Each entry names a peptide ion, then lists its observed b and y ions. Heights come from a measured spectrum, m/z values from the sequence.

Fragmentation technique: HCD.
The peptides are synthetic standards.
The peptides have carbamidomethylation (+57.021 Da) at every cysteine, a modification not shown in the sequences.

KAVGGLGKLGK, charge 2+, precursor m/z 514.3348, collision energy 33
147.1128	224	y(1)
200.1394	265	b(2)
204.1343	448	y(2)
299.2078	387	b(3)
317.2183	265	y(3)
356.2292	163	b(4)
365.2345	61	y(8)++
413.2507	163	b(5)
414.7687	102	y(9)++
445.3133	102	y(4)
450.2873	122	y(10)++
502.3347	265	y(5)
526.3348	387	b(6)
583.3562	245	b(7)
615.4188	102	y(6)
672.4403	224	y(7)
711.4512	265	b(8)
729.4617	999	y(8)
824.5353	102	b(9)
828.5302	877	y(9)
881.5567	143	b(10)
899.5673	755	y(10)

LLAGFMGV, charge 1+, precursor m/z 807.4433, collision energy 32
175.1077	150	y(2)
227.1754	729	b(2)
298.2125	200	b(3)
306.1482	999	y(3)
355.2340	519	b(4)
453.2166	190	y(4)
502.3024	599	b(5)
510.2381	100	y(5)
581.2752	190	y(6)
633.3429	150	b(6)
690.3643	60	b(7)
694.3593	80	y(7)

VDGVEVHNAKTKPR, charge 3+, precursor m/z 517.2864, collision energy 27
215.1026	220	b(2)
272.1241	110	b(3)
272.1717	10	y(2)
371.1925	50	b(4)
407.7483	40	y(7)++
476.2778	110	y(8)++
500.2351	20	b(5)
501.3144	30	y(4)
525.8120	160	y(9)++
590.3333	649	y(10)++
639.8675	80	y(11)++
668.3782	999	y(12)++
725.8917	859	y(13)++
814.4894	10	y(7)
951.5483	10	y(8)

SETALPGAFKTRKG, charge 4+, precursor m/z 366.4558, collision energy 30
197.1309	20	y(5)+++
204.1343	40	y(2)
217.0819	290	b(2)
231.1452	30	y(4)++
295.1927	70	y(5)++
318.1296	270	b(3)
321.1908	340	y(9)+++
360.2354	60	y(3)
368.7269	130	y(6)++
389.1667	160	b(4)
404.2454	100	y(7)++
432.7561	629	y(8)++
461.2831	280	y(4)
481.2825	999	y(9)++
537.8246	80	y(10)++
573.3431	20	y(11)++
589.3780	270	y(5)
736.4464	190	y(6)
807.4835	90	y(7)
864.5050	230	y(8)

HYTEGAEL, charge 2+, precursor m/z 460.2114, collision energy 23
132.1019	539	y(1)
261.1445	70	y(2)
294.6243	20	b(5)++
301.1295	70	b(2)
330.1428	50	b(6)++
394.6641	30	b(7)++
402.1772	20	b(3)
531.2198	60	b(4)
588.2413	270	b(5)
659.2784	679	b(6)
788.3210	999	b(7)

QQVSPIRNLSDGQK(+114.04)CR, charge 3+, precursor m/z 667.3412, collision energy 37
175.1190	310	y(1)
257.1244	130	b(2)
335.1496	130	y(2)
356.1928	40	b(3)
439.2009	50	y(6)++
577.2875	160	y(3)
674.3309	110	y(10)++
705.3461	70	y(4)
762.3676	929	y(5)
779.3994	769	y(12)++
822.9153	999	y(13)++
872.4496	969	y(14)++
877.3945	220	y(6)
936.4789	70	y(15)++
964.4265	290	y(7)
1077.5106	70	y(8)
1191.5535	130	y(9)

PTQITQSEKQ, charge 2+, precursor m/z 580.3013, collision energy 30
147.0764	999	y(1)
199.1077	629	b(2)
275.1714	407	y(2)
327.1663	851	b(3)
404.2140	74	y(3)
440.2504	407	b(4)
491.2460	333	y(4)
531.7749	111	y(9)++
541.2980	111	b(5)
619.3046	333	y(5)
669.3566	185	b(6)
720.3522	888	y(6)
833.4363	555	y(7)
885.4312	111	b(8)
961.4949	666	y(8)
1062.5426	518	y(9)

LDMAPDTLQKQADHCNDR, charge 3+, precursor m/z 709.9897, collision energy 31
175.1190	130	y(1)
229.1183	260	b(2)
351.1428	20	y(5)++
360.1588	220	b(3)
404.1888	20	y(3)
431.1959	50	b(4)
564.2195	20	y(4)
572.2516	30	y(9)++
621.3134	20	b(11)++
636.2809	50	y(10)++
692.8229	90	y(11)++
701.2784	200	y(5)
743.3468	200	y(12)++
800.8603	120	y(13)++
816.3053	50	y(6)
849.3867	999	y(14)++
884.9052	210	y(15)++
887.3425	100	y(7)
950.4254	170	y(16)++
1007.9389	90	y(17)++
1015.4010	130	y(8)
1143.4960	110	y(9)

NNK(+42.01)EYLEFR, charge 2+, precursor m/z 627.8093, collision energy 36
175.1190	260	y(1)
229.0931	160	b(2)
322.1874	779	y(2)
399.1987	250	b(3)
451.2299	370	y(3)
513.7664	20	y(7)++
528.2413	40	b(4)
564.3140	460	y(4)
727.3774	979	y(5)
856.4199	999	y(6)
1026.5255	480	y(7)
1140.5684	20	y(8)

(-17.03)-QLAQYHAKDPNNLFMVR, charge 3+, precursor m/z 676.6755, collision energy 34
175.1190	310	y(1)
225.1234	70	b(2)
274.1874	70	y(2)
296.1605	180	b(3)
405.2278	250	y(3)
424.2191	220	b(4)
495.7631	90	y(8)++
519.7538	70	b(9)++
552.2963	999	y(4)
587.2824	70	b(5)
625.3016	120	b(11)++
652.8427	70	y(11)++
665.3803	420	y(5)
682.3231	90	b(12)++
721.3721	200	y(12)++
724.3413	120	b(6)
779.4233	370	y(6)
795.3784	130	b(7)
802.9037	60	y(13)++
893.4662	180	y(7)
923.4734	120	b(8)
990.5189	470	y(8)
1038.5004	220	b(9)
1105.5459	130	y(9)
1233.6409	50	y(10)
1304.6780	60	y(11)

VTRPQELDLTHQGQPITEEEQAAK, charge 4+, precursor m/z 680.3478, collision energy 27
147.1128	10	y(1)
218.1499	10	y(2)
289.1870	20	y(3)
356.1928	20	b(6)++
412.7349	30	b(7)++
417.2456	10	y(4)
453.2142	40	y(8)++
470.2484	20	b(8)++
526.7904	10	b(9)++
535.2778	80	b(14)+++
546.2882	40	y(5)
558.2826	80	y(10)++
567.6287	20	b(15)+++
639.0059	60	b(17)+++
675.3308	90	y(6)
709.8730	30	b(12)++
711.3784	30	b(6)
738.3837	70	b(13)++
802.4130	999	b(14)++
804.3734	90	y(7)
850.9394	10	b(15)++
905.4211	470	y(8)
907.4814	100	b(16)++
939.4894	20	b(8)
1018.5051	10	y(9)
1115.5579	20	y(10)